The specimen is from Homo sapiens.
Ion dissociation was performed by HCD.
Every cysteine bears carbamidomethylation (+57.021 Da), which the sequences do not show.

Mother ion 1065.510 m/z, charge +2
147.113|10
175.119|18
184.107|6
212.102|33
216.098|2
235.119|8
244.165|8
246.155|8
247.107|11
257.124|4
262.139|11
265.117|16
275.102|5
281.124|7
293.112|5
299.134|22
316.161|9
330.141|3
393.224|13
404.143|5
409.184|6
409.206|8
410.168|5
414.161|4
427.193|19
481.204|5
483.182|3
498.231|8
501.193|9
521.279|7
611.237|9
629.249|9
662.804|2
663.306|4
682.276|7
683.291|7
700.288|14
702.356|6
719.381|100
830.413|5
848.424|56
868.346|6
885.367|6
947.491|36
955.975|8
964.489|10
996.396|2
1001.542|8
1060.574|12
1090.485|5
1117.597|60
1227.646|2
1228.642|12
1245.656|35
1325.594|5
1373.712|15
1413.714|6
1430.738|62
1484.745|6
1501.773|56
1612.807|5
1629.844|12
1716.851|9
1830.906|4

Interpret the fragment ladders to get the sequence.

The precursor's neutral mass is 2129.005 Da, given m/z 1065.510 and charge 2+.

From a start of water plus a proton (19.018), the y ions read from the C-terminal end:
y1 175.119: +156.101 = R
y2 246.155: +71.036 = A
y3 393.224: +147.069 = F
y4 521.279: +128.055 = Q
y6 719.381: +198.102 = possibly P + T (order not shown)
y7 848.424: +129.043 = E
y8 947.491: +99.067 = V
y9 1060.574: +113.083 = L/I
y10 1117.597: +57.023 = G
y11 1245.656: +128.059 = Q
y12 1373.712: +128.056 = Q
y13 1430.738: +57.026 = G
y14 1501.773: +71.035 = A
y15 1629.844: +128.071 = Q
y17 1830.906: +201.062 = possibly N + S (order not shown)
Subtract the last y ion from the whole peptide (MH+): 299.11 = unidentified residues

b fragments, read from the N-terminus, starting with one proton (1.007):
b 414.161: +413.154 = unidentified residues
b 501.193: +87.032 = S
b 629.249: +128.056 = Q
b 700.288: +71.039 = A
b 885.367: +185.079 = possibly A + N, or G + Q (order not shown)

Across the two ladders, b 414.161 to the complement of y 1830.906: 114.05 = N

Partial sequence: <299.11>NSQAGQQGLVE<198.102>QFAR. Each L may be isoleucine.

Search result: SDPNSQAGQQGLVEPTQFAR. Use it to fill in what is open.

SDP accounts for the 299.11 gap (calc. 299.112).
PT accounts for the 198.102 gap (calc. 198.100).
Whole peptide: calculated 2129.014 Da, measured 2129.005.

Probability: 0.99
Ions assigned: 175.119 [y1], 184.107 [internal PN-CO], 212.102 [internal PN], 216.098 [internal SQ], 246.155 [y2], 257.124 [internal QQ], 281.124 [internal PNS-H2O], 299.134 [internal PNS], 330.141 [internal NSQ], 393.224 [y3], 414.161 [b4], 427.193 [internal PNSQ], 483.182 [b5-H2O], 498.231 [internal PNSQA], 501.193 [b5], 521.279 [y4], 611.237 [b6-H2O], 629.249 [b6], 682.276 [b7-H2O], 700.288 [b7], 702.356 [y6-NH3], 719.381 [y6], 830.413 [y7-H2O], 848.424 [y7], 868.346 [b9-NH3], 885.367 [b9], 947.491 [y8], 955.975 [y18-NH3^2], 964.489 [y18^2], 996.396 [b10-NH3], 1060.574 [y9], 1117.597 [y10], 1227.646 [y11-H2O], 1245.656 [y11], 1373.712 [y12], 1413.714 [y13-NH3], 1430.738 [y13], 1484.745 [y14-NH3], 1501.773 [y14], 1612.807 [y15-NH3], 1629.844 [y15], 1716.851 [y16], 1830.906 [y17]